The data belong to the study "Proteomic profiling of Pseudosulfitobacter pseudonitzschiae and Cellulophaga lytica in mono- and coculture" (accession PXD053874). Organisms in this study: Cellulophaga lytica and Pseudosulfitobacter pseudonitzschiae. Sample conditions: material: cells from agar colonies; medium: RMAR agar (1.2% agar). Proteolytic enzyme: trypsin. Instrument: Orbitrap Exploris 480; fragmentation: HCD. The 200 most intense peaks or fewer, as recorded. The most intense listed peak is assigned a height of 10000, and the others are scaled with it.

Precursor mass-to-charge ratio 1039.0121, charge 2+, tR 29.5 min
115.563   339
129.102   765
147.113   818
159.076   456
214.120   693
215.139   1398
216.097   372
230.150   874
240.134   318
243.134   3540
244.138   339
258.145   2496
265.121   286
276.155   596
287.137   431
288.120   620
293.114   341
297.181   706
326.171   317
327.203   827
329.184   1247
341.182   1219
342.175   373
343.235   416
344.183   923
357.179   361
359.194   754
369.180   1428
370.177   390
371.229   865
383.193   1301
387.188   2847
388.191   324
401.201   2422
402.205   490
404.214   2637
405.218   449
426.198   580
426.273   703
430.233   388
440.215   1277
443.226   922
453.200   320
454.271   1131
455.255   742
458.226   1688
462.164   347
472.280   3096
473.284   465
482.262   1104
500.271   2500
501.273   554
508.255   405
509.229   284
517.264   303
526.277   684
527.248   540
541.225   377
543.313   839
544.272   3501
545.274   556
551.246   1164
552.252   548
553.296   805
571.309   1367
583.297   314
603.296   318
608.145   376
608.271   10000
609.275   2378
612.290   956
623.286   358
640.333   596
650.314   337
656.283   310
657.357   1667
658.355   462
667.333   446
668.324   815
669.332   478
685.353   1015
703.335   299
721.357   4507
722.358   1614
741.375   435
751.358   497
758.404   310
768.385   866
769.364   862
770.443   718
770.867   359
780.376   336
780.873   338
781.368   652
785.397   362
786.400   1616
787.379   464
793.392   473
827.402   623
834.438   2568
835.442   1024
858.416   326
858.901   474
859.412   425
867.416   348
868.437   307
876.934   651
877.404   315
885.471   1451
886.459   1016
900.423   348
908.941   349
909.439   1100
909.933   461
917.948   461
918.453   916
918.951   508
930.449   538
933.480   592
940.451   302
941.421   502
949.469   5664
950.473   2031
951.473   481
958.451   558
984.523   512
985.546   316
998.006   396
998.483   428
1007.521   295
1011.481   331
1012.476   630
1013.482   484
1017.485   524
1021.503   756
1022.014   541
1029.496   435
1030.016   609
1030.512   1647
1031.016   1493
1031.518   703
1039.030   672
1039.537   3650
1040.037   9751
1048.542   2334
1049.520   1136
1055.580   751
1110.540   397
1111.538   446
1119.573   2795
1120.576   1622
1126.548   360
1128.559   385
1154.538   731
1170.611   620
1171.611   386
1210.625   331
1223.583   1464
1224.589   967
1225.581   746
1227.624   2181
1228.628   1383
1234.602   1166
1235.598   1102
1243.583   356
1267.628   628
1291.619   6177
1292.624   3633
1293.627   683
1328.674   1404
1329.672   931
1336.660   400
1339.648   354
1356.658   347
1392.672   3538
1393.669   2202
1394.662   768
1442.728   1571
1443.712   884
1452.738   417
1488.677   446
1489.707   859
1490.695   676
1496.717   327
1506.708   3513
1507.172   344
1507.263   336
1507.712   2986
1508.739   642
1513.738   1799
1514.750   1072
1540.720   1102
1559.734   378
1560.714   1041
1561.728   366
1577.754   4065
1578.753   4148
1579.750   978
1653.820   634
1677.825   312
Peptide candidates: {"IETGVANTGDAVDIIGM[Oxidation]GAEK": "very strong, 99%"}
PTMs: oxidation on M17; Mass error: +2.5 ppm; Intensity explained: 65%; Bond coverage: 18 of 20; Source protein: Elongation factor Tu (tuf, F0RA37); Precursor neutral mass: 2076.010 Da; Stretches of unproven order: I1-E2, G18-A19
Ion assignments: y1-H2O+ 129.102; y1+ 147.113; TG internal 159.076; a2+ 215.139; NT internal 216.097; b2+ 243.134; b2+ M+1 244.138; y2-H2O+ 258.145; y2+ 276.155; ANT internal 287.137; ETG internal 288.120; b3-H2O+ 326.171; y3-H2O+ 329.184; b3+ 344.183; b4-H2O+ 383.193; y4-NH3+ 387.188; y4-NH3+ M+1 388.191; b4+ 401.201; b4+ M+1 402.205; y4+ 404.214; y4+ M+1 405.218; a5+ 472.280; a5+ M+1 473.284; b5-H2O+ 482.262; b5+ 500.271; b5+ M+1 501.273; a6+ 543.313; y6-CH4SO+ 544.272; y6-CH4SO+ M+1 545.274; y5+ 551.246; y5+ M+1 552.252; b6-H2O+ 553.296; b6+ 571.309; y6+ 608.271; y6+ M+1 609.275; a7+ 657.357; a7+ M+1 658.355; b7-NH3+ 668.324; b7-NH3+ M+1 669.332; b7+ 685.353; y7+ 721.357; y7+ M+1 722.358; a8+ 758.404; b8-H2O+ 768.385; y8-CH4SO+ 770.443; y16-H2O++ 780.376; y16-H2O++ M+1 780.873; b8+ 786.400; y8+ 834.438; y8+ M+1 835.442; y18-H2O++ 858.416; y18-NH3++ 858.901; y18++ 867.416; y9-CH4SO+ 885.471; y19-H2O++ 908.941; y19-NH3++ 909.439; y19-NH3++ M+1 909.933; y19++ 917.948; y19++ M+1 918.453; y19++ M+2 918.951; a10+ 930.449; b10-NH3+ 941.421; y9+ 949.469; y9+ M+1 950.473; y9+ M+2 951.473; b10+ 958.451; b11-H2O+ 1011.481; b11+ 1029.496; precursor-H2O++ 1030.016; y10+ 1048.542; y11-CH4SO+ 1055.580; b12-H2O+ 1110.540; b12-NH3+ 1111.538; y11+ 1119.573; y11+ M+1 1120.576; b12+ 1128.559; y13-CH4SO+ 1227.624; y13-CH4SO+ M+1 1228.628; y12+ 1234.602; y12+ M+1 1235.598; b13+ 1243.583; y13+ 1291.619; y13+ M+1 1292.624; y13+ M+2 1293.627; a14+ 1328.674; a14+ M+1 1329.672; b14-NH3+ 1339.648; b14+ 1356.658; y14+ 1392.672; y14+ M+1 1393.669; y14+ M+2 1394.662; b15-NH3+ 1452.738; y15+ 1506.708; y15+ M+1 1507.712; y16-H2O+ 1559.734; y16-NH3+ 1560.714; y16-NH3+ M+1 1561.728; y16+ 1577.754; y16+ M+1 1578.753; y16+ M+2 1579.750